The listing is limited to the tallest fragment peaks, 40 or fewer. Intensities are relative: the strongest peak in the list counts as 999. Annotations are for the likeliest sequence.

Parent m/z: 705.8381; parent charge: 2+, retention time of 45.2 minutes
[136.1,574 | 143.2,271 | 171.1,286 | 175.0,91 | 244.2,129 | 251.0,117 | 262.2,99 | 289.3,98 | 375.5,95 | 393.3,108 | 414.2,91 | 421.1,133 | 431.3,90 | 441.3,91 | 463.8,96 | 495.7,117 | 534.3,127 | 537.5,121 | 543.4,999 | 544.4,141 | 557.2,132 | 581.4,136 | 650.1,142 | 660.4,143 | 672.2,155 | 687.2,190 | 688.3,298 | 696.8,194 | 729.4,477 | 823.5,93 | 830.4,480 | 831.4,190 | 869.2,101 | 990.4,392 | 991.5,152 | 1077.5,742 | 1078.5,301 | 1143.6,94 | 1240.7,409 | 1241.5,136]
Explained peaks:
175.0  y1 +R
262.2  y2 +S
543.4  y5 +PAL
672.2  y6 +E
729.4  y7 +G
830.4  y8 +T
990.4  y9 +C[+57.0215]
495.7  y9^2
1077.5  y10 +S
1240.7  y11 +Y
171.1  b2 +AV
421.1  b4 +YS
581.4  b5 +C[+57.0215]
244.2  y2-18
143.2  a2
393.3  a4
696.8  prec-18^2
136.1  Y immonium
544.4  y5+i
831.4  y8+i
991.5  y9+i
1078.5  y10+i
1241.5  y11+i
ID: AVYSC[+57.0215]TGEPALSR
Certainty: 0.99
PTMs: carbamidomethylation on C5 | Molecular formula: C59H95N17O21S | Precursor mass error: +0.5 ppm | Intensity explained: 76% | Bonds covered: 9 of 12 | Protein: DNA-directed RNA polymerase subunit (polr3a, A0A8M9PWI3) | Protein's organism: Danio rerio | Observed mass: 1409.662 Da | Order not fixed by the main ion series: A1-V2, P9-L11

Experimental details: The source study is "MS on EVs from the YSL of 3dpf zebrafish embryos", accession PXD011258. The sample material stems from Danio rerio. Conditions of this sample: material: extracellular vesicles. Proteins were subjected to digestion with trypsin. Instrument and fragmentation method: LTQ Orbitrap, HCD. Fragments were measured at unit resolution, so match them within 0.5 m/z.